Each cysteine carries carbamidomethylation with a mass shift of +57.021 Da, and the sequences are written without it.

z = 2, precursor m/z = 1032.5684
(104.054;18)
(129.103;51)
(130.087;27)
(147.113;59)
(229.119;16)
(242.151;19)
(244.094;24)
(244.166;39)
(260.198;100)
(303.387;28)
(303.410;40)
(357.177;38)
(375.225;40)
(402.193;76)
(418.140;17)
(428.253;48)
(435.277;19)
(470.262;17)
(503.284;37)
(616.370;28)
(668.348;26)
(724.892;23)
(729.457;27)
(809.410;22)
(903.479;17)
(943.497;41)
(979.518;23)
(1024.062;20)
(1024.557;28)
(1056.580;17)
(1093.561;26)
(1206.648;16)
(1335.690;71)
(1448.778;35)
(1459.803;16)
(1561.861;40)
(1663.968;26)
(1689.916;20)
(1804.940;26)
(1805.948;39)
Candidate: MNRPPVNGLNLELLQDLK
Posterior probability: 0.99
Competing matches: none found
Molecular formula: C90H154N26O27S; Precursor error: +1.2 ppm; Explained intensity: 76%; Protein's organism: Drosophila melanogaster; Precursor neutral mass: 2063.122 Da; Cleavage: one end was not made by the enzyme; Order not shown by the fragments: M1-R3, P4-N7, G8-L9
Fragment matches: {"260.198": "y2", "402.193": "b3", "1335.690": "b12", "147.113": "y1", "129.103": "y1-H2O", "1561.861": "b14", "375.225": "y3", "1805.948": "b16 M+1", "357.177": "internal-NLE", "503.284": "y4", "1448.778": "b13", "1024.557": "precursor-NH3++ M+1", "616.370": "y5", "729.457": "y6", "130.087": "y1-NH3", "668.348": "b12++", "1804.940": "b16", "1093.561": "b10", "244.094": "internal-QD", "724.892": "b13++", "979.518": "b9", "809.410": "b7", "1024.062": "precursor-NH3++", "1689.916": "b15", "242.151": "internal-LQ", "104.054": "M immonium", "470.262": "internal-LNLE", "229.119": "internal-DL", "1206.648": "b11"}

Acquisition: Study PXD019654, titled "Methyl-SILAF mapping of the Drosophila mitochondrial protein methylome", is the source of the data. The material is from Drosophila melanogaster. The protease used was trypsin. Peptide fragmentation: HCD.